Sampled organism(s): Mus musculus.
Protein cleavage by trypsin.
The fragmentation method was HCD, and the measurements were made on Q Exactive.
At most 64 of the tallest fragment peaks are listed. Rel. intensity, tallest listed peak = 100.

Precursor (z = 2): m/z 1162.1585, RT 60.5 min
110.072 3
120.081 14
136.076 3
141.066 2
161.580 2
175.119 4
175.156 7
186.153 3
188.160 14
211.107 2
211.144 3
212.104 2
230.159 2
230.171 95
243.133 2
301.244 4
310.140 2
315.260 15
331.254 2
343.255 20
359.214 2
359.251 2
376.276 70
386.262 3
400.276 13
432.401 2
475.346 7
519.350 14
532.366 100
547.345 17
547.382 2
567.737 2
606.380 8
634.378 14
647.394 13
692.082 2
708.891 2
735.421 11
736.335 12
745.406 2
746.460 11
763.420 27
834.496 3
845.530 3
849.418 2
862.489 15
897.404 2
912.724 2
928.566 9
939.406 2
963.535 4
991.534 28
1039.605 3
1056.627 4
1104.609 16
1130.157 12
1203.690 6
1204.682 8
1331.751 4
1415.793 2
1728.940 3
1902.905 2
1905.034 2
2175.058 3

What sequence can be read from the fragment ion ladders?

Charge 2+ and m/z 1162.1585 put the neutral mass of the precursor at 2322.302 Da.

y-ion ladder, read starting at the C-terminus, from H2O plus a proton (19.018):
y1 376.276: +357.258 = K(+229.16)
y2 475.346: +99.070 = V
y3 532.366: +57.020 = G
y4 647.394: +115.028 = D
y5 746.460: +99.066 = V
y6 845.530: +99.070 = V
Remainder from the last y ion to MH+: 1477.78 = a gap (residues unknown)

b ladder (N-terminus first), start = proton (1.007):
b1 343.255: +342.248 = L/I with the terminal +229.16
b2 400.276: +57.021 = G
b3 547.345: +147.069 = F
b4 634.378: +87.033 = S
b5 763.420: +129.042 = E
b6 862.489: +99.069 = V
b7 991.534: +129.045 = E
b8 1104.609: +113.075 = L/I
b9 1203.690: +99.081 = V
b10 1331.751: +128.061 = Q

Given the precursor mass, the b ion at 1331.751 and the y ion at 845.530 break bonds that are 147.04 apart: M(+15.99)

Result: [TMT6plex]-LGFSEVELVQM[Oxidation]VVDGVK[TMT6plex], 2322.291 Da (calculated). Telling L from I takes more than these masses.

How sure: confident
Ions assigned: imm. F = 120.08, tag ion = 230.17, int EL = 243.13, a1 = 315.26, b1 = 343.26, y1-NH3 = 359.25, y1 = 376.28, b2 = 400.28, y2 = 475.35, a3 = 519.35, y3 = 532.37, b3 = 547.35, a4 = 606.38, b4 = 634.38, y4 = 647.39, a5 = 735.42, b5-H2O = 745.41, y5 = 746.46, b5 = 763.42, a6 = 834.50, y6 = 845.53, b6 = 862.49, y7-CH4SO = 928.57, a7 = 963.54, b7 = 991.53, y8-CH4SO = 1056.63, b8 = 1104.61, parent-CH4SO++ = 1130.16, b9 = 1203.69, b10 = 1331.75